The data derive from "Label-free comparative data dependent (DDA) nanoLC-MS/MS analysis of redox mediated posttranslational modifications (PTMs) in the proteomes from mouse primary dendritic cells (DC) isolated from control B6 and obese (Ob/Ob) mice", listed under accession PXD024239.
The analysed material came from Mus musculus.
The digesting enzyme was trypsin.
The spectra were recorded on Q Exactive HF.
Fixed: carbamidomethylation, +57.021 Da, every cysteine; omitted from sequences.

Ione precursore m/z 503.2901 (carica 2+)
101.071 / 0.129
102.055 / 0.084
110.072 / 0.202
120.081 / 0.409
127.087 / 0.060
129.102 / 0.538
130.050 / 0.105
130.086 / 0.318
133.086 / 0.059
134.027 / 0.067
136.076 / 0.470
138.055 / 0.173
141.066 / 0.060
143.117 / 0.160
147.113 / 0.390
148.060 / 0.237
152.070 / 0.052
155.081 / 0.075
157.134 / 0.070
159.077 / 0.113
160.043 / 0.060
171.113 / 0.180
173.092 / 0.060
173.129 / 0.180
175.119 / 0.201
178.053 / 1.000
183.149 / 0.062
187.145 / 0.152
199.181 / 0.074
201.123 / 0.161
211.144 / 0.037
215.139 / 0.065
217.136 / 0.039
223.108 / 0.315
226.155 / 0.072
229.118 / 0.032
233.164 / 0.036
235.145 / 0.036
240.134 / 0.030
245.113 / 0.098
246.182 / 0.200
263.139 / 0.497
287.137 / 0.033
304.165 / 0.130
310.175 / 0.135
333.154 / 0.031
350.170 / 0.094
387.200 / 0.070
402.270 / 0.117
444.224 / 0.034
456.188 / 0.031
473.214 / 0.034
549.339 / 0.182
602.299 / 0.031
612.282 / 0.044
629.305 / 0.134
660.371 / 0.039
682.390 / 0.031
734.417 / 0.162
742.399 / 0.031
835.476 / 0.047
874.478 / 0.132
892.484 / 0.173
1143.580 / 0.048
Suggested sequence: LGTGQFGVVK [0.99]
Mods: none
Molecular formula: C46H76N12O13
Calculated monoisotopic mass: 1004.5655 Da
Mass error: +0.2 ppm
Bonds covered: 7 of 9
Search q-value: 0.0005
Taxon: Mus musculus
Observed mass: 1004.566 Da
Fragment assignments:
* 101.071 = Imm-Q
* 120.081 = Imm-F
* 129.102 = y1-H2O
* 130.086 = y1-NH3
* 143.117 = a2
* 147.113 = y1
* 171.113 = b2
* 246.182 = y2
* 287.137 = TGQ internal
* 304.165 = FGV internal
* 333.154 = GQF internal
* 402.270 = y4
* 549.339 = y5
* 660.371 = y6-NH3
* 734.417 = y7
* 742.399 = b8-H2O
* 835.476 = y8
* 874.478 = y9-H2O
* 892.484 = y9